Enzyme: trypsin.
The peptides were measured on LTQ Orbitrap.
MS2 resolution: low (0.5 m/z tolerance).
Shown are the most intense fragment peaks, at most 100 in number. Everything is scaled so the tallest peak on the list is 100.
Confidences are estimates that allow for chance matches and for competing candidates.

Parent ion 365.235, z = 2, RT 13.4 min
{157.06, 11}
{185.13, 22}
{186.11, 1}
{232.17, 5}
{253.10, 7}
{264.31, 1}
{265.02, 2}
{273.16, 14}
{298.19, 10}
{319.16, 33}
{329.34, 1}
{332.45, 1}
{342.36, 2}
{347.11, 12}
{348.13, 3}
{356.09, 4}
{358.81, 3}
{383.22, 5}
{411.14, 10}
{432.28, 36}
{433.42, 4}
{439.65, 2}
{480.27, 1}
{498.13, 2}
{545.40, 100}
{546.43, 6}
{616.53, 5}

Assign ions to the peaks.
232.17	y2 +GR
319.16	y3 +S
432.28	y4 +I
545.40	y5 +L
273.16	y5 2+
616.53	y6 +A
185.13	b2 +LA
298.19	b3 +L
411.14	b4 +I
480.27	b5-H2O
383.22	a4
157.06	y1-H2O or a2
433.42	y4 13C
546.43	y5 13C

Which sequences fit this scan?
#1 LALISGR - 0.98

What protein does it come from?
Gfo/Idh/MocA-like oxidoreductase N-terminal domain-containing protein (PHATRDRAFT_49287, B7GA38), residues 894 to 900.